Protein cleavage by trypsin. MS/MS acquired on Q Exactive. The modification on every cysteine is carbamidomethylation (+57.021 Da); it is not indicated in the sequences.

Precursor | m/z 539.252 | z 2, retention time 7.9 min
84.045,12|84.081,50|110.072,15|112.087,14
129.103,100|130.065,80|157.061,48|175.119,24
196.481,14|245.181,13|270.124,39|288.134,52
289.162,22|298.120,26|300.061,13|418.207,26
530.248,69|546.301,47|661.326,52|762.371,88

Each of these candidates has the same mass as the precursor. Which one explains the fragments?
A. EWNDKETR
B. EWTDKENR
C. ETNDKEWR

B - EWTDKENR. The counts of b and y ions that match are 2 for A, 6 for B and 1 for C.

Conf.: 99%
Marked peaks: 762.371 [y6], 530.248 [prec-H2O²⁺], 288.134 [a2], 661.326 [y5], 84.081 [Imm-K-NH3], 546.301 [y4], 298.120 [b2-H2O], 418.207 [y3], 175.119 [y1], 289.162 [y2], 112.087 [Imm-R-NH3], 84.045 [Imm-E-H2O]